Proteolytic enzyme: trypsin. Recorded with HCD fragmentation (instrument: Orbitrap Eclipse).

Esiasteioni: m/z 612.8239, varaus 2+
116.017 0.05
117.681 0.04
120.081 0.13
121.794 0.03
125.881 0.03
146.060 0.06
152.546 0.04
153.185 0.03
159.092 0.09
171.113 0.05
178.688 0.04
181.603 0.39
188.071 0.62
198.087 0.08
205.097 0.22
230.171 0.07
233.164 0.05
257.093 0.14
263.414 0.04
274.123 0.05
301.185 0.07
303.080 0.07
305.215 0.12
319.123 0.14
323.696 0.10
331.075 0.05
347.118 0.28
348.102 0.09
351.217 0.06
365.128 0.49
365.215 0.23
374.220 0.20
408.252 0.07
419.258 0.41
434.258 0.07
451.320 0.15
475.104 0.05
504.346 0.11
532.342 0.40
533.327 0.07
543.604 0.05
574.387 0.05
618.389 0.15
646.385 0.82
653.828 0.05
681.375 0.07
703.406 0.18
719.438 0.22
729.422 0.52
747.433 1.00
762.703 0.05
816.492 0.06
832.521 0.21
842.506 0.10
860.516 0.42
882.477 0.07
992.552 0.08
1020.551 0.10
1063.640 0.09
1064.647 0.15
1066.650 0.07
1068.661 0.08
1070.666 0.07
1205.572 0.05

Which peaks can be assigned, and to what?
747.43	b4
646.39	b3
729.42	b4-H2O
365.13	y2
860.52	b5
419.26	b1
532.34	b2
347.12	y2-H2O
719.44	a4
205.10	y1
832.52	a5
618.39	a3
305.22	whole tag
504.35	a2
1020.55	b6
842.51	b5-H2O
159.09	imm(W)
992.55	a6
274.12	int. LC(+57.02)

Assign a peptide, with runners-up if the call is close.
(+304.21)-NLNTLC(+57.02)W, probability 0.99

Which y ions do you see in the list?
y1 and y2.

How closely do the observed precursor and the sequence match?
The mass error is +3.2 ppm, as the calculated m/z is 612.8219.

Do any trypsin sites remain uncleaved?
Zero missed sites.

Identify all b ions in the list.
b1, b2, b3, b4, b5 and b6.